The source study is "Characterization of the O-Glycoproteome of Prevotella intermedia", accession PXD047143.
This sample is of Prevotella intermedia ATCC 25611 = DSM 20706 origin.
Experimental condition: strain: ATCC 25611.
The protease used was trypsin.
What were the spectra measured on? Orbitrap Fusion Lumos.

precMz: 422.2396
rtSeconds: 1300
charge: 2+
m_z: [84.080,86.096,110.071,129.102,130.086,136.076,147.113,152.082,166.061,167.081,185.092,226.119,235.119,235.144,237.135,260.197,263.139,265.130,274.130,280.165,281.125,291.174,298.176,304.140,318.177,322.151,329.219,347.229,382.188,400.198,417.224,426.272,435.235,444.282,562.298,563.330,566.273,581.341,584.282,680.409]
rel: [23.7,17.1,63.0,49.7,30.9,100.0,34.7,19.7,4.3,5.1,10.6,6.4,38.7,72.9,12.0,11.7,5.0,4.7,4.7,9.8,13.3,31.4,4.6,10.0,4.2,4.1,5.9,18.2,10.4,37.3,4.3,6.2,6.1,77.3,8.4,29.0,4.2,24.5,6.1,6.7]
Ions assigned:
84.08,K-17 immonium
86.10,L/I immonium
110.07,H immonium
129.10,y1-18
130.09,y1-17
136.08,Y immonium
147.11,y1
167.08,int PS-18
185.09,int PS
235.12,int HP
235.14,a2
237.14,int VH
260.20,y2
263.14,b2
280.17,int PSI-18
291.17,y5^2
298.18,int PSI
304.14,int HPS-18
322.15,int HPS
329.22,y3-18
347.23,y3
382.19,b3-18
400.20,b3
426.27,y4-18
435.24,int HPSI
444.28,y4
563.33,y5-18
566.27,b5-18
581.34,y5
584.28,b5
680.41,y6
Top hit: YVHPSIK
Conf.: 0.99
Modifications: none | Chemical formula: C40H62N10O10 | Calculated monoisotopic mass: 842.4650 Da | Bond coverage: 6 of 6 | From protein: Large ribosomal subunit protein uL6 (rplF, A0A2A6EDS4) | Position in protein: 36-42 | Neutral mass: 842.465 Da | Residues whose order the peaks leave open: none